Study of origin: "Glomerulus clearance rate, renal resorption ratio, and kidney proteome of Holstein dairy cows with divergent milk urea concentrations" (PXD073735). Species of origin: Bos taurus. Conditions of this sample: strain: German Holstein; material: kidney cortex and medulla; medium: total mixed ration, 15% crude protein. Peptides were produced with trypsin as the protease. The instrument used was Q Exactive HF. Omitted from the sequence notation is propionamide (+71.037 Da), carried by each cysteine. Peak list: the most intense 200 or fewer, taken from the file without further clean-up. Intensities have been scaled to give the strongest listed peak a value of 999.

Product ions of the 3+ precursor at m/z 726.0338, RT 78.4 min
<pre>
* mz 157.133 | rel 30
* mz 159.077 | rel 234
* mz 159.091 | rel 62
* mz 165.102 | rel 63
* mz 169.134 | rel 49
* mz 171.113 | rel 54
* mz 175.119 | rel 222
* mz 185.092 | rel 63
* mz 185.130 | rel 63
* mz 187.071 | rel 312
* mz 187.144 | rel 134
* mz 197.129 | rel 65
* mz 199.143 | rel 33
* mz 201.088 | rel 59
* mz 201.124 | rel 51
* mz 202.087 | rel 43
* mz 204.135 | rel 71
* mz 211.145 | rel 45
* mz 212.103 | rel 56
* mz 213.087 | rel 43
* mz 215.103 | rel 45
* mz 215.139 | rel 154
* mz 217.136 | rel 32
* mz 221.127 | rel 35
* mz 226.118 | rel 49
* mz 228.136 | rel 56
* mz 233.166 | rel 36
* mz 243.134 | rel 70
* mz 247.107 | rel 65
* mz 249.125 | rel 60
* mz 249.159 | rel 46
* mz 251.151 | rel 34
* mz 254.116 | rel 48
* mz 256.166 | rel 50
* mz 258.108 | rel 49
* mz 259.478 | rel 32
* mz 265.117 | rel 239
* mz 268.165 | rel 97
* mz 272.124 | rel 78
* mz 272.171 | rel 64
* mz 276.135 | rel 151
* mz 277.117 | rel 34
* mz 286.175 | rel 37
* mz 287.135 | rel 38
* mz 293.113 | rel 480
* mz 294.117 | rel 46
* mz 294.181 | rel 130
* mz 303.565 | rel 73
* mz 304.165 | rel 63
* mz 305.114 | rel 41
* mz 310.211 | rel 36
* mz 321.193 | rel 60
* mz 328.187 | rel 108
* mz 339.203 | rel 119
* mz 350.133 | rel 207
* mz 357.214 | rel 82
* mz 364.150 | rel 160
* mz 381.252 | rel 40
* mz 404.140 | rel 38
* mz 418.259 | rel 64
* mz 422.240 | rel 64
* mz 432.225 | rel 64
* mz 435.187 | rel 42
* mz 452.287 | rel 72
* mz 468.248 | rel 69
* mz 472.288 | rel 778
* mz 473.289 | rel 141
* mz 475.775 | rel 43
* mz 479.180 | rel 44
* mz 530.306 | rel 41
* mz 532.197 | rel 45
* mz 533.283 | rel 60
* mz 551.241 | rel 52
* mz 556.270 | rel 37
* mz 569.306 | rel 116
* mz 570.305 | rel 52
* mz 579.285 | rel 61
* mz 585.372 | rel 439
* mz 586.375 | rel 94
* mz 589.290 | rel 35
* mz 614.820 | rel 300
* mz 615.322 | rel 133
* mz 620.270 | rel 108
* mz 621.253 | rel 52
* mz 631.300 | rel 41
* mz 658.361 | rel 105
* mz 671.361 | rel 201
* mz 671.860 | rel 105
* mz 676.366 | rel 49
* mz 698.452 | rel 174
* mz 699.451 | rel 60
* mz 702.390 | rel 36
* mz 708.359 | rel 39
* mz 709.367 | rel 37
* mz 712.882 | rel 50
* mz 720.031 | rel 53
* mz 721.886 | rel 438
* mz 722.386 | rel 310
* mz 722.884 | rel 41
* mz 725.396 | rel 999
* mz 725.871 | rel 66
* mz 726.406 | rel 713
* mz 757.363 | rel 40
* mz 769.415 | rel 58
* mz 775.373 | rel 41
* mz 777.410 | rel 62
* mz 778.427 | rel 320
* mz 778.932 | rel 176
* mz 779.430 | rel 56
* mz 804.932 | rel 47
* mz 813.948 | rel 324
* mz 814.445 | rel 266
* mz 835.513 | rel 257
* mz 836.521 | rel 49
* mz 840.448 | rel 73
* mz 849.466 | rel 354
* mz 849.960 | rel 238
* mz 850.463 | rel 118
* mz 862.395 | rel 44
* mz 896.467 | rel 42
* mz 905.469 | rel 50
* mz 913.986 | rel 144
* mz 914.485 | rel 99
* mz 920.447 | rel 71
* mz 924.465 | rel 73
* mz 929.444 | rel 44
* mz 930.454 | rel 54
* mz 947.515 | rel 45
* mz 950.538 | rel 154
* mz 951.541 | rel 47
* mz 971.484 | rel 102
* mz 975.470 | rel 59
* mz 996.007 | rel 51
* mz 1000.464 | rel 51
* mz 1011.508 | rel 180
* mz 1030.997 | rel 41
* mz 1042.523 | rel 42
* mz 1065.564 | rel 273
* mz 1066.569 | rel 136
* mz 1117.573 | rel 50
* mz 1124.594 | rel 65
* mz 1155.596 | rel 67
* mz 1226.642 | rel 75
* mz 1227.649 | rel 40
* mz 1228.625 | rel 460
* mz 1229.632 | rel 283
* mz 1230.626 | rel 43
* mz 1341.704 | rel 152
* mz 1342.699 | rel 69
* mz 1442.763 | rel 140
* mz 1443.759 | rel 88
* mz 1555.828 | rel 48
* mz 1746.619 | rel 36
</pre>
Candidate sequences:
#1 GEYEAALTIYDDHILPSLR [99%]
Formula: C98H150N24O32
Theoretical neutral mass: 2175.0848 Da
Intensity explained: 65%
Bonds covered: 15 of 18
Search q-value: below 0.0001
Order not shown by the fragments: G1-E2, P16-L18
What each peak is:
y4	472.288
EY internal	293.113
y10	1228.625
y5	585.372
y12²⁺	721.886
y15²⁺	849.466
y14²⁺	813.948
y13²⁺	778.427
b2	187.071
y12²⁺ 13C	722.386
y10²⁺	614.820
y10 13C	1229.632
y9	1065.564
y14²⁺ 13C	814.445
y7	835.513
EY-CO internal	265.117
y15²⁺ 13C	849.960
a2	159.077
y1	175.119
b3	350.133
y11²⁺	671.361
y13²⁺ 13C	778.932
y6	698.452
YEA internal	364.150
LT internal	215.139
y8	950.538
y11	1341.704
y16²⁺	913.986
y4 13C	473.289
y12	1442.763
y9 13C	1066.569
LT-CO internal	187.144
y10²⁺ 13C	615.322
y15²⁺ 13C2	850.463
y11²⁺ 13C	671.860
y16²⁺ 13C	914.485
ALT-H2O internal	268.165
y5 13C	586.375
y12 13C	1443.759
AALT internal	357.214
EAA internal	272.124
y15-H2O²⁺	840.448
y11 13C	1342.699
LT-H2O internal	197.129
y7²⁺	418.259
AL internal	185.130
PS internal	185.092
y9²⁺	533.283
y6 13C	699.451
EA internal	201.088
y13-H2O²⁺	769.415
y4-NH3²⁺	228.136
y13²⁺ 13C2	779.430
b9-H2O	930.454
precursor-H2O³⁺	720.031
b6	621.253
SL internal	201.124
y12-H2O²⁺	712.882
AAL internal	256.166
y16-NH3²⁺	905.469
y7 13C	836.521
y13	1555.828
EAA-H2O internal	254.116
y14-H2O²⁺	804.932
y8 13C	951.541
EY internal 13C	294.117
b5-H2O	532.197
LP internal	211.145
b4	479.180
y8²⁺	475.775
y10 13C2	1230.626
YEAA internal	435.187
y12²⁺ 13C2	722.884
ALT internal	286.175
HI internal	251.151
AL-CO internal	157.133